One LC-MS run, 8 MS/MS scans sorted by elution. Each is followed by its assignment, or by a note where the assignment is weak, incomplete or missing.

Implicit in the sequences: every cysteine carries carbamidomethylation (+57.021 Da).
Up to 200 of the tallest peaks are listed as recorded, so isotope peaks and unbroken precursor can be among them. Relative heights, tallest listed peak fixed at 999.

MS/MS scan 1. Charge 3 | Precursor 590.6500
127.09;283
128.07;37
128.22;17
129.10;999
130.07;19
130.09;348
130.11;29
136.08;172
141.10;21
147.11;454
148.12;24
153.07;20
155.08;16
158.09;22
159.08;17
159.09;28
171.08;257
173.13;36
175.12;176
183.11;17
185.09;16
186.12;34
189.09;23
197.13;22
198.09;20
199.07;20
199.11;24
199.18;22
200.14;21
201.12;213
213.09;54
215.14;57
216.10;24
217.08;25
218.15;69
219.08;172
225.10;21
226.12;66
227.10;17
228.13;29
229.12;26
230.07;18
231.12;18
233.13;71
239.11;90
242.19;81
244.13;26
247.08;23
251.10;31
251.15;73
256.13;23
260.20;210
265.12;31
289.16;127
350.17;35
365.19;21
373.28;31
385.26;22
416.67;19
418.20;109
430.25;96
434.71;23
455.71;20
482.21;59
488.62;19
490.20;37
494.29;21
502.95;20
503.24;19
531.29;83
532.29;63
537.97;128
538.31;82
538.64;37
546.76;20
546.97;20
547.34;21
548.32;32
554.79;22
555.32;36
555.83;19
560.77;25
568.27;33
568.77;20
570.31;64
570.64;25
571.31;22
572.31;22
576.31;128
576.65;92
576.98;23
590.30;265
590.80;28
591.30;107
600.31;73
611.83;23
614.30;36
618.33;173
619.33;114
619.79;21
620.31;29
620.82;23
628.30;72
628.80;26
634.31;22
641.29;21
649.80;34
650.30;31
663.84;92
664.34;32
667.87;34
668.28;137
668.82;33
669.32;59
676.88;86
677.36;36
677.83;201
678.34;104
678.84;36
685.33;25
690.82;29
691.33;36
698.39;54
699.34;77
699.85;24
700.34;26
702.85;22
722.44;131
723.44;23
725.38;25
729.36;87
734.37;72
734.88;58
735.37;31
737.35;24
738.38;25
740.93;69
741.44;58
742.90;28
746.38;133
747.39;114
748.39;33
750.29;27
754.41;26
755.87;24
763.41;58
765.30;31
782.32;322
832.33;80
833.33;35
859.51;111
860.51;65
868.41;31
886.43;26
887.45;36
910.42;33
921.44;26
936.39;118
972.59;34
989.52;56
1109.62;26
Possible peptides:
1. DMKDK[+43.0058]HLHSYVILK: moderate, 75%
2. DMK[+43.0058]DKHLHSYVILK: very low, 5%
Fragment assignments under the best match: y1 at 147.11, y2 at 260.20, y3 at 373.28, y6 at 722.44, y7 at 859.51, y7^2+ at 430.25, y8 at 972.59, y9^2+ at 555.32, y11^2+ at 698.39, b2 at 247.08, b4 at 490.20, b9^2+ at 568.27, b10^2+ at 649.80, b11^2+ at 699.34, b12^2+ at 755.87, y1-18 at 129.10, y1-17 at 130.09, y2-18 at 242.19, b10-17^2+ at 641.29, b11-17^2+ at 690.82, a2 at 219.08, int. SYV at 350.17, Imm-Y at 136.08, y1-18 iso1 at 130.11, y1 iso1 at 148.12, b9^2+ iso1 at 568.77, b10^2+ iso1 at 650.30, b11-17^2+ iso1 at 691.33, y6 iso1 at 723.44, y7 iso1 at 860.51

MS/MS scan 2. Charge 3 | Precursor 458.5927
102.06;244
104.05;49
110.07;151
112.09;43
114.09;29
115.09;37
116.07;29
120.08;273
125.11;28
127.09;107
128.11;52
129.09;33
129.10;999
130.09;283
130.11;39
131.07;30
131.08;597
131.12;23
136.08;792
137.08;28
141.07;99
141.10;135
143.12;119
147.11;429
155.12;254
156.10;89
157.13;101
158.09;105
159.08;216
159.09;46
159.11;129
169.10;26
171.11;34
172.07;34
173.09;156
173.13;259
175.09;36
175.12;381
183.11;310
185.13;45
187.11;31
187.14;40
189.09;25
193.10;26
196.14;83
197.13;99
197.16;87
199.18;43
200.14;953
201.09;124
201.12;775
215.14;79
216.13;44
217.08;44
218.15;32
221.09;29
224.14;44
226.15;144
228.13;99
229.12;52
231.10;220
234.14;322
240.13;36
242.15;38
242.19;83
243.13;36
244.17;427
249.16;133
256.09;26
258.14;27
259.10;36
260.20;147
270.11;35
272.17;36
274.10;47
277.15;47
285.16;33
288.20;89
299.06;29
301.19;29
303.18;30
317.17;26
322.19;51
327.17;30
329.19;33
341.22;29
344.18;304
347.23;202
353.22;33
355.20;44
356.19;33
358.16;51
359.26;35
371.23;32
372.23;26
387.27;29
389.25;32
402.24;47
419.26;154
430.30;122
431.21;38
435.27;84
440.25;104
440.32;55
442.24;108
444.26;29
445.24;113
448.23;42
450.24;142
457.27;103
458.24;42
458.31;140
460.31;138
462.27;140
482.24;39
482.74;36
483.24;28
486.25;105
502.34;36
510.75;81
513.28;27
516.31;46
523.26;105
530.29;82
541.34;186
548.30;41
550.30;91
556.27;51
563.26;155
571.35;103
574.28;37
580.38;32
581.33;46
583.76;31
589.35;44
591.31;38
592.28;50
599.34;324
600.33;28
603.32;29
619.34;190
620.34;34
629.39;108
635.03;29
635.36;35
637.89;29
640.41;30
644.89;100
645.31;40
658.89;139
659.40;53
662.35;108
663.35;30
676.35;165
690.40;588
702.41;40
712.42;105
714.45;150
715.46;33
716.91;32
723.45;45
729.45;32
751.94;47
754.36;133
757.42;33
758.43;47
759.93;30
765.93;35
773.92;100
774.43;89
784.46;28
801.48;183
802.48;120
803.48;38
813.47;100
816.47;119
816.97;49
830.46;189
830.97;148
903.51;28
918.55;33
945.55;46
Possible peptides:
1. KLEDLIAEGSK[+43.0058]K: low, 40%
Fragment assignments: y1 at 147.11, y4 at 462.27, y5 at 591.31, y6 at 662.35, b2 at 242.19, b3 at 371.23, b4 at 486.25, b5 at 599.34, b6 at 712.42, y1-18 at 129.10, y1-17 at 130.09, y2-17 at 301.19, y4-18 at 444.26, y4-17 at 445.24, y5-17 at 574.28, y7-18 at 757.42, b3-18 at 353.22, b5-18 at 581.33, a5 at 571.35, Imm-E at 102.06, y1-18 iso1 at 130.11, y6 iso1 at 663.35

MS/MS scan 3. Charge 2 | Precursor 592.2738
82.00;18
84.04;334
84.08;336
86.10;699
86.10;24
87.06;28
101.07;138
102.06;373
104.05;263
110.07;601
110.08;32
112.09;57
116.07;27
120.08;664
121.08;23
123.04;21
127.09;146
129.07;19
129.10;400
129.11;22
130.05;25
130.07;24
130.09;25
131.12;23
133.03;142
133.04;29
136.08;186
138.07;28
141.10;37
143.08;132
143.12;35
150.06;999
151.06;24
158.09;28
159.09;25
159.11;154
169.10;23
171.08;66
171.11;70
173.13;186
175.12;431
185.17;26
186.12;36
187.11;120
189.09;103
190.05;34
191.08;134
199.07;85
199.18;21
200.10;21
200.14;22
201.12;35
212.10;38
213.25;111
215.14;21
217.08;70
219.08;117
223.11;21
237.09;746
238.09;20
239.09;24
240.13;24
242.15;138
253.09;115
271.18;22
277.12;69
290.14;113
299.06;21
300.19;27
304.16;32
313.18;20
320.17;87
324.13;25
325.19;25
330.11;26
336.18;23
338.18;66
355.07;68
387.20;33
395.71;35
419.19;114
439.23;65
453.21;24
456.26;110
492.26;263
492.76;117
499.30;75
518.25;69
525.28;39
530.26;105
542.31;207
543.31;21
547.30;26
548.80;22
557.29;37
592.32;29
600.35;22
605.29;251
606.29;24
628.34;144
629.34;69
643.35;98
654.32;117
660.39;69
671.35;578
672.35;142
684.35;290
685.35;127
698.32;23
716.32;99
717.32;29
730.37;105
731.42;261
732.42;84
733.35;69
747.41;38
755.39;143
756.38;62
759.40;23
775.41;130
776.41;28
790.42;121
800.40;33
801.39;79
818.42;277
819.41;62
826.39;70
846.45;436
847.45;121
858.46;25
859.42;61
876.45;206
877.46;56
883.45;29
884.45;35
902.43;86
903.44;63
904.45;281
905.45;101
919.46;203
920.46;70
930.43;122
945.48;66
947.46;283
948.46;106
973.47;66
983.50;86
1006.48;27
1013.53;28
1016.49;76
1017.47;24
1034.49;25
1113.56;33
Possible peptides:
1. K[+43.0058]RVDEFESM: moderate, 80%
Fragment assignments: y1 at 150.06, y2 at 237.09, b4 at 542.31, b5 at 671.35, b5^2+ at 336.18, b6 at 818.42, b7 at 947.46, b8 at 1034.49, y2-18 at 219.08, b4-17 at 525.28, b5-17 at 654.32, b6-18 at 800.40, b6-17 at 801.39, b7-17 at 930.43, b8-18 at 1016.49, b8-17 at 1017.47, a5 at 643.35, a6 at 790.42, a7 at 919.46, Imm-E-18 at 84.04, Imm-E at 102.06, Imm-M at 104.05, Imm-R-17 at 112.09, Imm-F at 120.08, Imm-R at 129.11, Imm-F iso1 at 121.08, y1 iso1 at 151.06, y2 iso1 at 238.09, b4 iso1 at 543.31, b5 iso1 at 672.35, b6 iso1 at 819.41, a7 iso1 at 920.46, b7 iso1 at 948.46

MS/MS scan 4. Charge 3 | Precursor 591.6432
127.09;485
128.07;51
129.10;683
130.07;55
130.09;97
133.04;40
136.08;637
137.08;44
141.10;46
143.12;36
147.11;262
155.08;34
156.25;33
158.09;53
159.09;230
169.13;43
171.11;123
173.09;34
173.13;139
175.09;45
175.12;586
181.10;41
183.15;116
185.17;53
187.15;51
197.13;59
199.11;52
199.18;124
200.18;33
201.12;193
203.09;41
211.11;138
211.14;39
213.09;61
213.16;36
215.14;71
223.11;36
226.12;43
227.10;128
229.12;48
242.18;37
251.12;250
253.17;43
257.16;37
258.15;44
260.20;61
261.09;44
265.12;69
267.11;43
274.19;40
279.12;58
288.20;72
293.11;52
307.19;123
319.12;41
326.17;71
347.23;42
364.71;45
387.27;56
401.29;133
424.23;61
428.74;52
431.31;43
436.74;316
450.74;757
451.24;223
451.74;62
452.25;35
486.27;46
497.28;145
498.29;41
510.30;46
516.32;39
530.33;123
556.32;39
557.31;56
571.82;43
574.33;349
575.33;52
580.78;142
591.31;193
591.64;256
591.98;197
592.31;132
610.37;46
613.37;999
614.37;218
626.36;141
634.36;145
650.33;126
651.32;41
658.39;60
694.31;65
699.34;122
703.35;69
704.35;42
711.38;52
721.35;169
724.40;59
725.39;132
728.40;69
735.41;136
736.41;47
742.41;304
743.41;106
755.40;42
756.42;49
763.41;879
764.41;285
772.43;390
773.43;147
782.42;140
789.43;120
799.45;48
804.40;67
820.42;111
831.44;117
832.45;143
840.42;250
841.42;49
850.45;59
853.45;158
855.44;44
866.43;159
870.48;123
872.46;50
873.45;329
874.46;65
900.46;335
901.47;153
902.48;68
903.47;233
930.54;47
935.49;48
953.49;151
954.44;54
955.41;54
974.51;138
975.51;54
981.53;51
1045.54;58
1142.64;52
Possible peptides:
1. IN[-17.0265]GRPIEHMEPEVLR: moderate, 70%
Fragment assignments: y1 at 175.12, y2 at 288.20, y3 at 387.27, y4 at 516.32, y5 at 613.37, y5^2+ at 307.19, y6 at 742.41, y7 at 873.45, b2 at 211.11, b4 at 424.23, b7 at 763.41, b8 at 900.46, b8^2+ at 450.74, b10^2+ at 580.78, y1-17 at 158.09, y6-18 at 724.40, y7-18 at 855.44, a7 at 735.41, prec^3+ at 591.64, int. PEV at 326.17, b8^2+ iso1 at 451.24, b8^2+ iso2 at 451.74, b8^2+ iso3 at 452.25, prec^3+ iso1 at 591.98, prec^3+ iso2 at 592.31, y5 iso1 at 614.37, a7 iso1 at 736.41, y6 iso1 at 743.41, b7 iso1 at 764.41, y7 iso1 at 874.46, b8 iso1 at 901.47

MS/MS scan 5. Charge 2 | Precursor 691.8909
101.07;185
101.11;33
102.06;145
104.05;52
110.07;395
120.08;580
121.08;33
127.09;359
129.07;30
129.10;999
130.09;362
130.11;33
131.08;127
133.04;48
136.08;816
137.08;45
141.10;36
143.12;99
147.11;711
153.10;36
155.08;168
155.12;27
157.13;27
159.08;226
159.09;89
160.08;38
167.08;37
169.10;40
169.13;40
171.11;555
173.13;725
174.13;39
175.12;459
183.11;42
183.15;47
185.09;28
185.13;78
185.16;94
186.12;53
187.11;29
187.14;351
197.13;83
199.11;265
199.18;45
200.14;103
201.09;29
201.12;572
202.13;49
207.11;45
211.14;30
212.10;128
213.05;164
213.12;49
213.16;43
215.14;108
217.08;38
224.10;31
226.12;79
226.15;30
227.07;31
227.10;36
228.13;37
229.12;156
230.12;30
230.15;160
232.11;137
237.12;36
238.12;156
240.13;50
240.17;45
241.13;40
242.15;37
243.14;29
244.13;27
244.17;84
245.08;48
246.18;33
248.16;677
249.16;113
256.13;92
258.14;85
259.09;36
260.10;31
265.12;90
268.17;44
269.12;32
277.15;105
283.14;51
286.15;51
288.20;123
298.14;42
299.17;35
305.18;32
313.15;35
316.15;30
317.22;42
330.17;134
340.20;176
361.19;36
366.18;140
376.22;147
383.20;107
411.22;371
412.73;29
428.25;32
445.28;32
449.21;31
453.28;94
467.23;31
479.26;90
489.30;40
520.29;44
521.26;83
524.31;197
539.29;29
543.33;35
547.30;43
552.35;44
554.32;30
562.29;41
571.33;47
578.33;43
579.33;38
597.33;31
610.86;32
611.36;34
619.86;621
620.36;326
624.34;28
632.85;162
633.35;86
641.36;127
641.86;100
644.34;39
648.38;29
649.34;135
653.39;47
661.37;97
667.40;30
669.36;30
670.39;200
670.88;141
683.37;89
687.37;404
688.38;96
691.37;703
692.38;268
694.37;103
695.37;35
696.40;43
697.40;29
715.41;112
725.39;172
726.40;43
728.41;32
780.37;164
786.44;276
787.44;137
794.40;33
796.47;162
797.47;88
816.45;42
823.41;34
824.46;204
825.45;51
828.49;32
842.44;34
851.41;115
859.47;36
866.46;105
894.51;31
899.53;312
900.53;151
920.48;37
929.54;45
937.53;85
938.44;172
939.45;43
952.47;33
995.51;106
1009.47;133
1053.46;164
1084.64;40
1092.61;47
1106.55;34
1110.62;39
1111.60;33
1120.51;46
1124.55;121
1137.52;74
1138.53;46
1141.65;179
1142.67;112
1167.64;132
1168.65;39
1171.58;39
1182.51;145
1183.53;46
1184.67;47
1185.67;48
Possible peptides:
1. TPGGK[+43.0058]LVYLYTK: high, 90%
Modifications: carbamylation on K5
Elemental formula: C65H103N15O18
Matched intensity: 37%
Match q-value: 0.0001
Fragment assignments: y1 at 147.11, y2 at 248.16, y3 at 411.22, y4 at 524.31, y5 at 687.37, y6 at 786.44, y7 at 899.53, y10 at 1184.67, y11^2+ at 641.36, b2 at 199.11, b3 at 256.13, b4 at 313.15, b6 at 597.33, b6^2+ at 299.17, b7 at 696.40, b8 at 859.47, y1-18 at 129.10, y1-17 at 130.09, y2-18 at 230.15, y5-18 at 669.36, y9-17 at 1110.62, y10-17 at 1167.64, y11-17^2+ at 632.85, b3-18 at 238.12, b5-17 at 467.23, b6-18 at 579.33, b8-17 at 842.44, a2 at 171.11, a3 at 228.13, prec-17^2+ at 683.37, int. PGG at 212.10, int. GGK[+43.0058] at 286.15, int. LVY at 376.22, int. PGGK[+43.0058] at 383.20, int. LVYL at 489.30, int. VYLY at 539.29, Imm-K at 101.11, Imm-Y at 136.08, y1-18 iso1 at 130.11, Imm-Y iso1 at 137.08, y2 iso1 at 249.16, y11-17^2+ iso1 at 633.35, y11^2+ iso1 at 641.86, y5 iso1 at 688.38, b7 iso1 at 697.40, y6 iso1 at 787.44, y7 iso1 at 900.53, y10-17 iso1 at 1168.65, y10 iso1 at 1185.67

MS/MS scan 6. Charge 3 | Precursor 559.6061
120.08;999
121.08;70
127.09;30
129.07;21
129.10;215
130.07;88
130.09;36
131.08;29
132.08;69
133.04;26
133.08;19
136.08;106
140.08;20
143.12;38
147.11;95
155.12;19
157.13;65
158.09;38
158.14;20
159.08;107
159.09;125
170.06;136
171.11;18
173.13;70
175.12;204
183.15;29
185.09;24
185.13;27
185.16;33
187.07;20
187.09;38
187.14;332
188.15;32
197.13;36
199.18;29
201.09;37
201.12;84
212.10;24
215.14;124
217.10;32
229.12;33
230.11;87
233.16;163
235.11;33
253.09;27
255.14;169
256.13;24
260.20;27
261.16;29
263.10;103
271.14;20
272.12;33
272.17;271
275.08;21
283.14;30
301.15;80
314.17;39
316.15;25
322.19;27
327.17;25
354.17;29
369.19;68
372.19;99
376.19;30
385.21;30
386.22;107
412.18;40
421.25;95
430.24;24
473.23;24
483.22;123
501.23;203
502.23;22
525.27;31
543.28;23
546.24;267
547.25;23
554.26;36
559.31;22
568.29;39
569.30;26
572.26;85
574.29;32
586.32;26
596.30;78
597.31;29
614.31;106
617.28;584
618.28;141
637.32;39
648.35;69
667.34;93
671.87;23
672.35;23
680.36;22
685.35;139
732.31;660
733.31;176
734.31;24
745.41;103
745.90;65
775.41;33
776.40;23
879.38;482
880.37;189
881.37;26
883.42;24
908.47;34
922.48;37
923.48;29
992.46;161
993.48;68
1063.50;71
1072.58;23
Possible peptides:
1. TGAAAEIALFDACNPR: very high, 99%
Modifications: only the fixed ones
Elemental formula: C71H113N21O24S
Matched intensity: 68%
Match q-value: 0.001
Fragment assignments: y1 at 175.12, y2 at 272.17, y3 at 386.22, y4 at 546.24, y5 at 617.28, y6 at 732.31, y7 at 879.38, y8 at 992.46, y9 at 1063.50, b2 at 159.08, b3 at 230.11, b4 at 301.15, b5 at 372.19, b6 at 501.23, b7 at 614.31, b8 at 685.35, y1-17 at 158.09, y2-17 at 255.14, y3-17 at 369.19, b3-18 at 212.10, b4-18 at 283.14, b5-18 at 354.17, b6-18 at 483.22, b7-18 at 596.30, b8-18 at 667.34, a2 at 131.08, a7 at 586.32, int. GA at 129.07, int. IA-28 at 157.13, int. IA at 185.13, int. DA at 187.07, int. AE at 201.09, int. LF-28 at 233.16, int. FD-28 at 235.11, int. LF at 261.16, int. FD at 263.10, int. GAAA at 271.14, int. AAE at 272.12, int. CN at 275.08, int. AEI at 314.17, int. LFD at 376.19, int. AAEI at 385.21, Imm-F at 120.08, Imm-C(cam) at 133.04, Imm-F iso1 at 121.08, int. IA-28 iso1 at 158.14, y4 iso1 at 547.25, b7-18 iso1 at 597.31, y5 iso1 at 618.28, y6 iso1 at 733.31, y6 iso2 at 734.31, y7 iso1 at 880.37, y7 iso2 at 881.37

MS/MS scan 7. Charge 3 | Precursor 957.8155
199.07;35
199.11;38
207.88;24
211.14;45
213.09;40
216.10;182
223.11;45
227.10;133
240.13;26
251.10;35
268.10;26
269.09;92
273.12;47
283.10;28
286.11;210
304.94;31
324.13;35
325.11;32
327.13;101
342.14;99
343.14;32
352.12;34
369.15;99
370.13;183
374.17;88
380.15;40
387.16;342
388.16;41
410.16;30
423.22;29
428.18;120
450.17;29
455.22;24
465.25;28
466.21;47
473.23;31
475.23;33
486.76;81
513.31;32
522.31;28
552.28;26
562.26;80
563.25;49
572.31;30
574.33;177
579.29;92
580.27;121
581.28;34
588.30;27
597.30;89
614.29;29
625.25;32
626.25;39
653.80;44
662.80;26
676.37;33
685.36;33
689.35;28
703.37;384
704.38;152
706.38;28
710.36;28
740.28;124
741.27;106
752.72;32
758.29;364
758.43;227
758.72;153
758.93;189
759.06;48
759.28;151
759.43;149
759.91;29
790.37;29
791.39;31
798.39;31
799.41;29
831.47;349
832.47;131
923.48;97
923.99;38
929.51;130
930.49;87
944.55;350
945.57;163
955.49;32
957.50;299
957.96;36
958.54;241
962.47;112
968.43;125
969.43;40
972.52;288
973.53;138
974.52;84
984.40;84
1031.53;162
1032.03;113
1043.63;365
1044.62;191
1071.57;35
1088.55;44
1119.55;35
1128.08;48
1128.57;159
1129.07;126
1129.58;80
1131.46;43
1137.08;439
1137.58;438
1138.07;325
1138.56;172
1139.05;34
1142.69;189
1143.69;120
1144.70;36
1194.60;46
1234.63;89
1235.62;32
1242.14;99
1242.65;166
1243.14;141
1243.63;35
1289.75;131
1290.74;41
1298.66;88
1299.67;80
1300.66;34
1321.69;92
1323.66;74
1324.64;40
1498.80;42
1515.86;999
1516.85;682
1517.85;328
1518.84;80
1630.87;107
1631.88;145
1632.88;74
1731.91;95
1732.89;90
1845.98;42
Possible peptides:
1. NGNTPLPDNTNTDPEFVVLKETNAIR with an M+2 precursor: very high, 99%
Modifications: none
Elemental formula: C123H197N35O44
Matched intensity: 60%
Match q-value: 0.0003
Fragment assignments: y5 at 574.33, y6 at 703.37, y7 at 831.47, y8 at 944.55, y9 at 1043.63, y9^2+ at 522.31, y10 at 1142.69, y11 at 1289.75, y13 at 1515.86, y13^2+ at 758.43, y14 at 1630.87, y15 at 1731.91, y16 at 1845.98, y16^2+ at 923.48, y19^2+ at 1088.55, y20^2+ at 1137.08, y22^2+ at 1242.14, b3 at 286.11, b4 at 387.16, b6 at 597.30, y6-18 at 685.36, y9-18^2+ at 513.31, y20-18^2+ at 1128.08, y20-17^2+ at 1128.57, b3-18 at 268.10, b3-17 at 269.09, b4-18 at 369.15, b4-17 at 370.13, b5-18 at 466.21, b6-18 at 579.29, b6-17 at 580.27, int. TP at 199.11, int. PL at 211.14, int. PD at 213.09, int. NT at 216.10, int. PE at 227.10, int. GNT at 273.12, int. PDN at 327.13, int. PEF at 374.17, int. PLPD at 423.22, int. PDNT at 428.18, int. PEFVV at 572.31, b4 iso1 at 388.16, b6-17 iso1 at 581.28, y6 iso1 at 704.38, y7 iso1 at 832.47, y20-17^2+ iso1 at 1129.07, y20-17^2+ iso2 at 1129.58, y20^2+ iso1 at 1137.58, y20^2+ iso2 at 1138.07, y20^2+ iso3 at 1138.56, y10 iso1 at 1143.69, y10 iso2 at 1144.70, y22^2+ iso1 at 1242.65, y11 iso1 at 1290.74, y13 iso1 at 1516.85, y13 iso2 at 1517.85, y13 iso3 at 1518.84

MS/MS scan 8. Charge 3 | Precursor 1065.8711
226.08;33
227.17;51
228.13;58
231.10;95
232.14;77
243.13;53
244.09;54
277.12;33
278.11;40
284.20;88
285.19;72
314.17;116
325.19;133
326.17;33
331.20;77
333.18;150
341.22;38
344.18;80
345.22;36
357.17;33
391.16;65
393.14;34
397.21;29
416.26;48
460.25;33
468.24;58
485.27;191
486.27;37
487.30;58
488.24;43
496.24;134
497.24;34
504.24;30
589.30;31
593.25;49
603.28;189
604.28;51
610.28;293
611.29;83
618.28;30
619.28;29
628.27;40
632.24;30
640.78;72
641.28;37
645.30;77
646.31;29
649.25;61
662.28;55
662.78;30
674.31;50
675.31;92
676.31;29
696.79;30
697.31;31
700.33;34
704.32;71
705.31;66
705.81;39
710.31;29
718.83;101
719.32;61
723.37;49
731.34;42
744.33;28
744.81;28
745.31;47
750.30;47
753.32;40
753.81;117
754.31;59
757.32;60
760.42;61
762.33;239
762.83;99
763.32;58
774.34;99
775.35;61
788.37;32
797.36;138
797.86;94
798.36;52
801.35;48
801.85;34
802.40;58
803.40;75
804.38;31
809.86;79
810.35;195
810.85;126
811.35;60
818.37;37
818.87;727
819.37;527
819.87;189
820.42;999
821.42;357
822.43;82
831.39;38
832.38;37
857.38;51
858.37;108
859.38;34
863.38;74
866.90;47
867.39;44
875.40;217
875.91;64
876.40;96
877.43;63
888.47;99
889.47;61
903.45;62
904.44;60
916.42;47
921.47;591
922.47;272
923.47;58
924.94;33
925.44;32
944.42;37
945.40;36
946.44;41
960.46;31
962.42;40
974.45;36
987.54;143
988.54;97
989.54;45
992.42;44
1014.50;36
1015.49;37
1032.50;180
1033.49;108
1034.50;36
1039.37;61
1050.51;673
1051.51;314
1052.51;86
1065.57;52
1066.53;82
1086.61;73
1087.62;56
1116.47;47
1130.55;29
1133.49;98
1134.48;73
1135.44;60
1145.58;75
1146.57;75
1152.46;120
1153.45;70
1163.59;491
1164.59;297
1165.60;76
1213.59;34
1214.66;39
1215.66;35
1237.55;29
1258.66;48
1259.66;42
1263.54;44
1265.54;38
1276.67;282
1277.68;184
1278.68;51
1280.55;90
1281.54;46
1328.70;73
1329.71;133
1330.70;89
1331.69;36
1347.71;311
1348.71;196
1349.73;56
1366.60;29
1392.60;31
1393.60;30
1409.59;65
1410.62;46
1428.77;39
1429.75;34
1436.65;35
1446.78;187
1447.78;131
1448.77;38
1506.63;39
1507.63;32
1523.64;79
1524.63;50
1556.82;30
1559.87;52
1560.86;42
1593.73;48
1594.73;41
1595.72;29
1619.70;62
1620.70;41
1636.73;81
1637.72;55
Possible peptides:
1. AELK[+43.0058]CETSGNFENLLVALLETPINYDAK: moderate, 80%
2. [+43.0058]-AELKCETSGNFENLLVALLETPINYDAK: very low, 10%
Fragment assignments under the best match: y3 at 333.18, y4 at 496.24, y5 at 610.28, y6 at 723.37, y7 at 820.42, y8 at 921.47, y9 at 1050.51, y10 at 1163.59, y11 at 1276.67, y12 at 1347.71, y13 at 1446.78, y14 at 1559.87, b3 at 314.17, b4 at 485.27, b5 at 645.30, b6 at 774.34, b8 at 962.42, b10 at 1133.49, b11 at 1280.55, b11^2+ at 640.78, b12 at 1409.59, b12^2+ at 705.31, b13 at 1523.64, b13^2+ at 762.33, b14 at 1636.73, b14^2+ at 818.87, b16^2+ at 924.94, b17^2+ at 960.46, y5-17 at 593.25, y7-17 at 803.40, y8-18 at 903.45, y8-17 at 904.44, y9-18 at 1032.50, y10-18 at 1145.58, y10-17 at 1146.57, y11-18 at 1258.66, y12-18 at 1329.71, y13-18 at 1428.77, y13-17 at 1429.75, b4-17 at 468.24, b5-17 at 628.27, b6-17 at 757.32, b7-18 at 857.38, b8-18 at 944.42, b8-17 at 945.40, b10-17 at 1116.47, b11-17 at 1263.54, b12-17^2+ at 696.79, b13-18^2+ at 753.32, b13-17^2+ at 753.81, b14-17 at 1619.70, b14-18^2+ at 809.86, b14-17^2+ at 810.35, b15-17^2+ at 866.90, b16-17^2+ at 916.42, int. EN-18 at 226.08, int. LL at 227.17, int. NL at 228.13, int. ET at 231.10, int. EL at 243.13, int. EN at 244.09, int. FE at 277.12, int. NY at 278.11, int. LVA at 284.20, int. LK[+43.0058] at 285.19, int. PIN at 325.19, int. LET-18 at 326.17, int. NLL at 341.22, int. LET at 344.18, int. ENL at 357.17, int. NYD at 393.14, int. FENL at 504.24, int. PINYD at 603.28, int. PINYDA at 674.31, b4 iso1 at 486.27, y4 iso1 at 497.24, int. PINYD iso1 at 604.28, y5 iso1 at 611.29, b11^2+ iso1 at 641.28, b12^2+ iso1 at 705.81, b13-17^2+ iso1 at 754.31, b13^2+ iso1 at 762.83, b13^2+ iso2 at 763.32, b6 iso1 at 775.35, b14-17^2+ iso1 at 810.85, b14-17^2+ iso2 at 811.35, b14^2+ iso1 at 819.37, b14^2+ iso2 at 819.87, y7 iso1 at 821.42, y7 iso2 at 822.43, y8 iso1 at 922.47, y8 iso2 at 923.47, b16^2+ iso1 at 925.44, y9-18 iso1 at 1033.49, y9-18 iso2 at 1034.50, y9 iso1 at 1051.51, y9 iso2 at 1052.51, y10 iso1 at 1164.59, y10 iso2 at 1165.60, y11-18 iso1 at 1259.66, y11 iso1 at 1277.68, y11 iso2 at 1278.68, y12 iso1 at 1348.71, y13 iso1 at 1447.78, y13 iso2 at 1448.77, b13 iso1 at 1524.63, y14 iso1 at 1560.86, b14-17 iso1 at 1620.70, b14 iso1 at 1637.72

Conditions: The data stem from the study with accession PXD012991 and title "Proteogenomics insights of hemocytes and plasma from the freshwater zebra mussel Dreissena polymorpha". The sample material stems from Dreissena polymorpha. The peptides result from digestion with trypsin. Measured on Q Exactive.